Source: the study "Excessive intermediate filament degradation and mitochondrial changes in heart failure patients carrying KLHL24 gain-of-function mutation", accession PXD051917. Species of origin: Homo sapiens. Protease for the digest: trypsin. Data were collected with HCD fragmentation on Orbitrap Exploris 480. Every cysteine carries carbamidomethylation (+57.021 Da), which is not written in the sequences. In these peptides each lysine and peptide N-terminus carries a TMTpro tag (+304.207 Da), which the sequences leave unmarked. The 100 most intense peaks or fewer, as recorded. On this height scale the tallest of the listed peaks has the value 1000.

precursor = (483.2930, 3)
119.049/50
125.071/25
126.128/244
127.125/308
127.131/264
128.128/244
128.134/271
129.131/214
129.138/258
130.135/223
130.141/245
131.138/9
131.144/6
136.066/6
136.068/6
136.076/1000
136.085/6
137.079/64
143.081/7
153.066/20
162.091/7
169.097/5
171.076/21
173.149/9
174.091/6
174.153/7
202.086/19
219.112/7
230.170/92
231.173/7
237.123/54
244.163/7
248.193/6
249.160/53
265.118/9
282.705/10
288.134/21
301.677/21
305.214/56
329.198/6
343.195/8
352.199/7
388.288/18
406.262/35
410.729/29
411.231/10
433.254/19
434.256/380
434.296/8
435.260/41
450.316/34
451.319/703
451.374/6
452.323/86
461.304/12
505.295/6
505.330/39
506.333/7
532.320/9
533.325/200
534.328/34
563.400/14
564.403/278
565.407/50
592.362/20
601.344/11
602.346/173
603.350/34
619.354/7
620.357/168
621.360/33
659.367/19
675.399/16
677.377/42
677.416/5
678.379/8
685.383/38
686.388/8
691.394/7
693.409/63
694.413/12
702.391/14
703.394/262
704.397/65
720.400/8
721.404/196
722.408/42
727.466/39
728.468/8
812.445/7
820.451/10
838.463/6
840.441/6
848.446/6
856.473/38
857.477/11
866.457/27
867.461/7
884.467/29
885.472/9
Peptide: EVSTYIK [0.99]
Modified residues: only the fixed ones; Elemental formula: C54[13C]14H112N10[15N]4O19; Mass error: -0.5 ppm
Annotation:
126.128	reporter ion
127.125	reporter ion
127.131	reporter ion
128.128	reporter ion
128.134	reporter ion
129.131	reporter ion
129.138	reporter ion
130.135	reporter ion
130.141	reporter ion
131.138	reporter ion
131.144	reporter ion
136.076	imm(Y)
137.079	imm(Y) M+1
237.123	internal TY-CO
265.118	internal TY
282.705	y2++
305.214	tag ion
406.262	a1+
434.256	b1+
434.296	y1-NH3+
435.260	b1+ M+1
451.319	y1+
452.323	y1+ M+1
505.330	a2+
506.333	a2+ M+1
533.325	b2+
534.328	b2+ M+1
564.403	y2+
565.407	y2+ M+1
592.362	a3+
602.346	b3-H2O+
603.350	b3-H2O+ M+1
620.357	b3+
621.360	b3+ M+1
693.409	a4+
694.413	a4+ M+1
703.394	b4-H2O+
704.397	b4-H2O+ M+1
721.404	b4+
722.408	b4+ M+1
727.466	y3+
728.468	y3+ M+1
856.473	a5+
857.477	a5+ M+1
866.457	b5-H2O+
867.461	b5-H2O+ M+1
884.467	b5+
885.472	b5+ M+1